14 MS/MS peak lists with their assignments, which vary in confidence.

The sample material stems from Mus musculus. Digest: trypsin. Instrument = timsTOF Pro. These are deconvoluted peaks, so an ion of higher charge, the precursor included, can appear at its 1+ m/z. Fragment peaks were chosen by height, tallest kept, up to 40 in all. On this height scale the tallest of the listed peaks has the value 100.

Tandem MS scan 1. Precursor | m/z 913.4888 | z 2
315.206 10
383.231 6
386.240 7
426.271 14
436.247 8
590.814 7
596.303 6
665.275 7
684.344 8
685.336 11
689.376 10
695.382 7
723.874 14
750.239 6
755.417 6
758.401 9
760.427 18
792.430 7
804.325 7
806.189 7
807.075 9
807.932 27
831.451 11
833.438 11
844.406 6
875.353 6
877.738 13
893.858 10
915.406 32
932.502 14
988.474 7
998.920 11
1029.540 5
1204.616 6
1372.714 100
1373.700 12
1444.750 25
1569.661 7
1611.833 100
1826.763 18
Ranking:
- TLPAAPASANTAATTTAPAK	very strong, 99%
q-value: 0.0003; Source protein: Phosphatase and actin regulator 4 (Phactr4, Q501J7); Neutral mass: 1824.963 Da
Matched peaks: 1372.71 is y15 | 1611.83 is y18 | 760.43 is y8 | 932.50 is y10 | 831.45 is y9 | 315.21 is y3 | 689.38 is y7 | 436.25 is b5-H2O | 386.24 is y4 | 383.23 is b4 | 1204.62 is y13 | 1029.54 is y11-NH3

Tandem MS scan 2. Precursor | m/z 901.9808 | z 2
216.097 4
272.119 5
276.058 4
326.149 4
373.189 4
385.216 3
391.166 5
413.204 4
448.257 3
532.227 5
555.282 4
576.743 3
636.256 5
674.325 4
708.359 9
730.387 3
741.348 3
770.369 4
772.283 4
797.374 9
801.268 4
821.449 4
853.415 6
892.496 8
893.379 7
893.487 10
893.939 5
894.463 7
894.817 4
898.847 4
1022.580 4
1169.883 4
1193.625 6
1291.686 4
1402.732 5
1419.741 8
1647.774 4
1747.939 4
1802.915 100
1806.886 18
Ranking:
- HTSLNEVGSFLIGVSSR	weak, 60%
Neutral mass: 1801.947 Da
Matched peaks: 326.15 is b3 | 1022.58 is y10 | 730.39 is y14-H2O++ | 448.26 is y4

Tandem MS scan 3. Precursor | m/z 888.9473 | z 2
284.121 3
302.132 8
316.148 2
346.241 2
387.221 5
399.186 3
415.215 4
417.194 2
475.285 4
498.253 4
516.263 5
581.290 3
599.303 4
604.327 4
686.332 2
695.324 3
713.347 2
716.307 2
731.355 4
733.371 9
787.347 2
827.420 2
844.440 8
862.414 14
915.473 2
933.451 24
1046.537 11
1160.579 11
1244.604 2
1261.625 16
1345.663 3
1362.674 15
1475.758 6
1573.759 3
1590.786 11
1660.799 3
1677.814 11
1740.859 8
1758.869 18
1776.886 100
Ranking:
- VSDLTTNLAEEEEKAK	very strong, 99%
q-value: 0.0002; Source protein: Myosin-11 (Myh11, O08638); Neutral mass: 1775.880 Da
Matched peaks: 1776.89 is parent | 933.45 is y8 | 1261.63 is y11 | 1362.67 is y12 | 862.41 is y7 | 1160.58 is y10 | 1677.81 is y15 | 1046.54 is y9 | 1590.79 is y14 | 733.37 is y6 | 844.44 is b8 | 302.13 is b3 | 1475.76 is y13 | 516.26 is b5 | 387.22 is a4 | 599.30 is b6-H2O | 604.33 is y5 | 498.25 is b5-H2O | 415.22 is b4 | 475.29 is y4 | 731.36 is b7 | 1660.80 is y15-NH3 | 284.12 is b3-H2O | 1573.76 is y14-NH3 | 346.24 is y3 | 827.42 is b8-NH3 | 417.19 is int SDLT | 713.35 is b7-H2O | 915.47 is b9 | 1244.60 is y11-NH3 | 316.15 is int SDL

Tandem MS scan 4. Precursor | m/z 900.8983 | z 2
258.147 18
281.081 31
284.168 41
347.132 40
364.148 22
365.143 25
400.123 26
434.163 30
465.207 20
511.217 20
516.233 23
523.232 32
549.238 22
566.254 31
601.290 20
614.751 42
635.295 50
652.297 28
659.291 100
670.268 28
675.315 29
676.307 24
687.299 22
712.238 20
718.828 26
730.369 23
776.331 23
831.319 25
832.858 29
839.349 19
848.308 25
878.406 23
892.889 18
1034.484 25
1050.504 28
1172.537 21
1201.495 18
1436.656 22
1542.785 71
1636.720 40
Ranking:
- SYNSLSDDFLHSC[+57.0215]QK	strong, 90%
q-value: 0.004; Source protein: Dynein axonemal heavy chain 1 (Dnah1, E9Q8T7); Neutral mass: 1799.782 Da
Matched peaks: 659.29 is y5 | 347.13 is b3-H2O | 566.25 is y9-H2O++ | 434.16 is b4-H2O | 675.32 is y11++ | 652.30 is b6 | 718.83 is y12++ | 1034.48 is y8 | 365.14 is b3 | 1436.66 is y12 | 258.15 is y2-NH3

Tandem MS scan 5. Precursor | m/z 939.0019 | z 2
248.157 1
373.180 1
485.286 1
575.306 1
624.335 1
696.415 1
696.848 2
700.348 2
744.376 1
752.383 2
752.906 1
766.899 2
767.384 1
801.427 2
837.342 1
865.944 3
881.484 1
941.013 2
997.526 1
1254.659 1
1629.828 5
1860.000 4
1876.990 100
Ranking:
- VC[+57.0215]LLHEKTPVSEHVTK	strong, 90%
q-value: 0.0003; Source protein: Albumin (Alb, P07724); Neutral mass: 1875.989 Da
Matched peaks: 1876.99 is parent | 1629.83 is b14 | 865.94 is b15++ | 248.16 is y2 | 752.91 is y13++ | 1254.66 is y11 | 997.53 is y9

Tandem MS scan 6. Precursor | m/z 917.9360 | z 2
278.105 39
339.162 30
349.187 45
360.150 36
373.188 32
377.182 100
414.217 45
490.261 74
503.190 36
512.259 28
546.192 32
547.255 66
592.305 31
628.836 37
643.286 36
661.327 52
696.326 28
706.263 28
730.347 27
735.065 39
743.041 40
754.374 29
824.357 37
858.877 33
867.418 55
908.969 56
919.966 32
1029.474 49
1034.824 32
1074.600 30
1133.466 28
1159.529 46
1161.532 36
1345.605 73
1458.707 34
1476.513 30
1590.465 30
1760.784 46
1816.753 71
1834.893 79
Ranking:
- NYVLWEYGGYASEGVK	strong, 90%
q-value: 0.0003; Neutral mass: 1833.857 Da
Matched peaks: 377.18 is b3 | 490.26 is b4 | 1345.61 is y12 | 867.42 is y9 | 1159.53 is y11 | 349.19 is a3 | 360.15 is b3-NH3 | 1458.71 is y13

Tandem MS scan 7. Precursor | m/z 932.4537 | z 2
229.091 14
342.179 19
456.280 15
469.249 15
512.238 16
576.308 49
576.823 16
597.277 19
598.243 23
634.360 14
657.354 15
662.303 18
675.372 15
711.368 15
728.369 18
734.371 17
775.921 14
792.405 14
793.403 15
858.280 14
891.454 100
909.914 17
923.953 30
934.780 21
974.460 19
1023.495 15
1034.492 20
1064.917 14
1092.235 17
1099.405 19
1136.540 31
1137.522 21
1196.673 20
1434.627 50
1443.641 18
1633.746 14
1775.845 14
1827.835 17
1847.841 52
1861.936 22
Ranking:
- NNIWSINMSEVSQVSR	strong, 90%
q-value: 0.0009; Source protein: Sperm microtubule associated protein 2 (Spmap2, Q9JMB1); Neutral mass: 1862.893 Da
Matched peaks: 891.45 is y8 | 576.31 is y5 | 1136.54 is y10 | 923.95 is parent-NH3++ | 597.28 is b5-H2O | 342.18 is b3 | 728.37 is b6 | 675.37 is y6 | 229.09 is b2

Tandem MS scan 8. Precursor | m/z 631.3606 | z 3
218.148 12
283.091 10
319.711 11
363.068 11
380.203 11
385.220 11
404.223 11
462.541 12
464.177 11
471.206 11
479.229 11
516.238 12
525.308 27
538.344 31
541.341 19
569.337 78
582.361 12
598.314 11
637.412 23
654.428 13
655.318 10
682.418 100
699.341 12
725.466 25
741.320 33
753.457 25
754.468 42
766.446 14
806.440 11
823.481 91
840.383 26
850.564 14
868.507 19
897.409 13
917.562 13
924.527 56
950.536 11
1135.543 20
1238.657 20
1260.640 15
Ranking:
- RDLIALANTTGEVLLHR	very strong, 99%
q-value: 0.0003; Source protein: Anaphase-promoting complex subunit 4 (Anapc4, Q91W96); Neutral mass: 1891.060 Da
Matched peaks: 682.42 is b6 | 823.48 is y7 | 569.34 is b5 | 924.53 is y8 | 538.34 is y4 | 725.47 is a7 | 753.46 is b7 | 637.41 is y5 | 1238.66 is b12-NH3 | 541.34 is a5 | 766.45 is y6 | 654.43 is a6 | 950.54 is b9-H2O | 385.22 is b3 | 806.44 is y7-NH3

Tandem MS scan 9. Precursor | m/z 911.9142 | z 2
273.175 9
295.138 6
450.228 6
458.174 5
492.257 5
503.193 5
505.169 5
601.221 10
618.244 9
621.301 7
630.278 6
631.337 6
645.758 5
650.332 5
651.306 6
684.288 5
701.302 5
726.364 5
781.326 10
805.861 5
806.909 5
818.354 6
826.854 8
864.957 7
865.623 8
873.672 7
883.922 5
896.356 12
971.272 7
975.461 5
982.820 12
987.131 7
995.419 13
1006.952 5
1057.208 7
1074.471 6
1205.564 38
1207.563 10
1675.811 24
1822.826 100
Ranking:
- GIGM[+15.9949]NEPLVDC[+57.0215]EGYPR	strong, 90%
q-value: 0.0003; Source protein: 26S proteasome non-ATPase regulatory subunit 9 (Psmd9, Q9CR00); Neutral mass: 1821.814 Da
Matched peaks: 1205.56 is y10 | 995.42 is y8 | 896.36 is y7 | 781.33 is y6 | 601.22 is b6-NH3 | 618.24 is b6 | 826.85 is y14++ | 621.30 is y5 | 818.35 is y14-NH3++ | 651.31 is b7-CH4SO | 492.26 is y4

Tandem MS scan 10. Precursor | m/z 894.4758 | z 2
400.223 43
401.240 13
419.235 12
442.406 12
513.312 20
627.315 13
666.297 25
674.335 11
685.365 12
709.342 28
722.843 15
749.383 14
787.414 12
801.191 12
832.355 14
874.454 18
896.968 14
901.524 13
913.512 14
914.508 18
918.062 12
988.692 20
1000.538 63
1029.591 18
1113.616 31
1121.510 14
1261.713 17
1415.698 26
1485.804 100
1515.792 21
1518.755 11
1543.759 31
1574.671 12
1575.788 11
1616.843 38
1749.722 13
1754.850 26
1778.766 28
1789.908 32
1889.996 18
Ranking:
- LGMPQFLSPEAQSLLR via the M+1 peak	moderate, 80%
Neutral mass: 1786.937 Da (M+1 peak)
Matched peaks: 1485.80 is y13 | 1000.54 is y9 | 1616.84 is y14 | 1113.62 is y10 | 874.45 is b8 | 914.51 is y8 isotope | 913.51 is y8 | 787.41 is b7 | 674.34 is b6

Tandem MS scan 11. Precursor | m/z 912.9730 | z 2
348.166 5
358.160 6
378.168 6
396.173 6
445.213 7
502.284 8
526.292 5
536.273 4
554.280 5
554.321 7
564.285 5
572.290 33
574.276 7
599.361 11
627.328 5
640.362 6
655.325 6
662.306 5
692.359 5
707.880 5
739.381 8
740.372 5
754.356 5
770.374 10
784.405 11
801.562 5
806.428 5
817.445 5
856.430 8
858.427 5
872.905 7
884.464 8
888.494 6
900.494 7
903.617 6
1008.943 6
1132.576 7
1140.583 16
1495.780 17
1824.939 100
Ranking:
- LTDEIIQEISEHEIR	strong, 90%
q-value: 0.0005; Source protein: Fibrous sheath-interacting protein 2 (Fsip2, A2ARZ3); Neutral mass: 1823.931 Da
Matched peaks: 1824.94 is parent | 572.29 is b5 | 1495.78 is y12 | 1140.58 is y9 | 770.37 is y6 | 856.43 is y14++ | 739.38 is y12-H2O++ | 358.16 is int DEI | 627.33 is y10++ | 554.28 is b5-H2O

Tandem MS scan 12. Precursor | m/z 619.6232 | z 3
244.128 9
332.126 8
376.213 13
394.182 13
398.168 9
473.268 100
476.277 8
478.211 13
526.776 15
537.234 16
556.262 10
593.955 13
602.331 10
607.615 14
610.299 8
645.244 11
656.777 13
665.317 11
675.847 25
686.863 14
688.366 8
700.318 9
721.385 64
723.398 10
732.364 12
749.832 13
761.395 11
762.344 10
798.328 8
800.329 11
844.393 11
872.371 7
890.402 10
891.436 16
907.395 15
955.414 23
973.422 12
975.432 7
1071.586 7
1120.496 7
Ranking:
- DNMFHGLGTYTFPTGAK	strong, 90%
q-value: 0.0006; Source protein: MORN repeat-containing protein 2 (Morn2, Q6UL01); Neutral mass: 1855.848 Da
Matched peaks: 473.27 is y5 | 721.39 is y7 | 955.41 is b9-H2O | 376.21 is y4 | 478.21 is b9-H2O++ | 973.42 is b9 | 645.24 is b5 | 602.33 is y6-H2O | 798.33 is b7-NH3 | 872.37 is b8

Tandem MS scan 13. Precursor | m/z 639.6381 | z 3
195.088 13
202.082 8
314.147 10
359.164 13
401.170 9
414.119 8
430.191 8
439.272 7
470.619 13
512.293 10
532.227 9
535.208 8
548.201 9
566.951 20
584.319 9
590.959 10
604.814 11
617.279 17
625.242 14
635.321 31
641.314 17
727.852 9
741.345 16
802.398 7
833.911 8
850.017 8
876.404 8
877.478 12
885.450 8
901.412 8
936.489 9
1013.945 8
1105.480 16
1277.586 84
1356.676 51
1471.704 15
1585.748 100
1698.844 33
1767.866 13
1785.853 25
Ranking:
- MSINDSPTHGHDIHVTR	very strong, 99%
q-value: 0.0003; Source protein: Spermatogenesis-associated protein 19, mitochondrial (Spata19, Q9DAQ9); Neutral mass: 1915.892 Da
Matched peaks: 1585.75 is y14 | 1356.68 is y12 | 1698.84 is y15 | 635.32 is y11++ | 1785.85 is y16 | 566.95 is y15+++ | 1471.70 is y13 | 195.09 is int HG | 1767.87 is y16-H2O | 877.48 is y7 | 314.15 is b3-H2O | 512.29 is y4 | 401.17 is int DSPT | 727.85 is y13-NH3++ | 430.19 is int SIND

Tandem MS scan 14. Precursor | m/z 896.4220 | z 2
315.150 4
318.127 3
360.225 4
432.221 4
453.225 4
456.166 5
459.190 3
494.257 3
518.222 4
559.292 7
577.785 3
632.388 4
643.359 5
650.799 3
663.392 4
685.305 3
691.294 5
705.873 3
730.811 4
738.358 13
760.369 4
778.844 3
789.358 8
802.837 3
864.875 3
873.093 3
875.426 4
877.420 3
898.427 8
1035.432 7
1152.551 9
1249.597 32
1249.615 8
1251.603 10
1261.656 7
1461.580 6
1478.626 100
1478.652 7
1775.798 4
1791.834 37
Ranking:
- ITVPNMTC[+57.0215]HGIDFMR	very strong, 99%
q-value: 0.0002; Source protein: Cilia- and flagella-associated protein 52 (Cfap52, Q5F201); Neutral mass: 1790.829 Da
Matched peaks: 1478.63 is y12 | 1791.83 is parent | 738.36 is y6 | 789.36 is y13++ | 1035.43 is y8 | 1461.58 is y12-NH3 | 691.29 is y11++ | 456.17 is int TC[+57.0215]HG | 875.43 is y7 | 453.23 is y3 | 518.22 is y8++ | 730.81 is y12-H2O++